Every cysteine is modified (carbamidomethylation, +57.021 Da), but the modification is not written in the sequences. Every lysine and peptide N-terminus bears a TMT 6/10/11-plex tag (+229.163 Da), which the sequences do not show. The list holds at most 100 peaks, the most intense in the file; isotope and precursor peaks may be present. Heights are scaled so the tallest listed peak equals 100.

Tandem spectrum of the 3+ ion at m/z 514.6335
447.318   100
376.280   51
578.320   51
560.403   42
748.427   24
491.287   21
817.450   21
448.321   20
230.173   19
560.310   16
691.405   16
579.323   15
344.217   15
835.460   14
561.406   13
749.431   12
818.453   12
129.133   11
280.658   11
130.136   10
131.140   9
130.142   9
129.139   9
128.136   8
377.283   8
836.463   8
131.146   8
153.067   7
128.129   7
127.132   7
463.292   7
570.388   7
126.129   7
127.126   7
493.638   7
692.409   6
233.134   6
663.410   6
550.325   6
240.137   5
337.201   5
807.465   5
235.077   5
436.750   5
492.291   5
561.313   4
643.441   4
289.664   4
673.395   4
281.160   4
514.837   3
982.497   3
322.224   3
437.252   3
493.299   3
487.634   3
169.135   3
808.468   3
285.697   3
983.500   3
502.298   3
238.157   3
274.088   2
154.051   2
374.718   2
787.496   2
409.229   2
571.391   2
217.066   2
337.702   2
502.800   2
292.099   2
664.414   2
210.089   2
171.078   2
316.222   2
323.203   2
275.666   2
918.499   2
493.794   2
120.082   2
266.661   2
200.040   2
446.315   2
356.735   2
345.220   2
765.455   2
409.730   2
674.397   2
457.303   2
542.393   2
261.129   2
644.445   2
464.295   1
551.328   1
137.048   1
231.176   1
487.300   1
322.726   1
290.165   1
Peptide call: NFSLGSM(+15.99)LAK
Confidence: 99%
Next best: none
Elemental formula: C63[13C]8H118N14[15N]2O19S | Precursor error: +6.3 ppm | Share of listed intensity explained: 85% | Backbone bonds with an ion: 9 of 9 | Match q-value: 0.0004 | Species: Desulfitobacterium hafniense | Order taken from the database: none
Peak assignments: y2 (447.318), y1 (376.280), b3 (578.320), y3 (560.403), b5 (748.427), b2 (491.287), b6-H2O (817.450), y2 iso1 (448.321), whole tag (230.173), b3-H2O (560.310), b4 (691.405), b3 iso1 (579.323), b1 (344.217), b6 (835.460), y3 iso1 (561.406), b5 iso1 (749.431), b6-H2O iso1 (818.453), reporter (129.133), reporter (130.136), reporter (131.140), reporter (130.142), reporter (129.139), reporter (128.136), y1 iso1 (377.283), b6 iso1 (836.463), reporter (131.146), reporter (128.129), reporter (127.132), a2 (463.292), reporter (126.129), reporter (127.126), b4 iso1 (692.409), M(+15.99)L-CO internal (233.134), a4 (663.410), a3 (550.325), a6 (807.465), SM(+15.99) internal (235.077), b2 iso1 (492.291), b3-H2O iso1 (561.313), y4-CH4SO (643.441), b4-H2O (673.395), b7 (982.497), b2 iso2 (493.299), a6 iso1 (808.468), b7 iso1 (983.500), GSM(+15.99)-H2O internal (274.088), y6-CH4SO (787.496), SM(+15.99)-H2O internal (217.066), GSM(+15.99) internal (292.099), a4 iso1 (664.414), a1 (316.222), b7-CH4SO (918.499), imm(F) (120.082), b1 iso1 (345.220), b4-H2O iso1 (674.397), y3-H2O (542.393), M(+15.99)L internal (261.129), y4-CH4SO iso1 (644.445), a2 iso1 (464.295), a3 iso1 (551.328), whole tag iso1 (231.176)

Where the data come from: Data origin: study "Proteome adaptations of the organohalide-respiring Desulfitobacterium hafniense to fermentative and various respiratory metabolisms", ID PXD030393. Material from Desulfitobacterium hafniense DCB-2 was analysed. The sample: strain: DCB-2; material: cells; extract: OFF-Gel peptide fraction; fraction: 12. Cleavage enzyme: trypsin. Instrument = Orbitrap Fusion Lumos; fragmentation = HCD.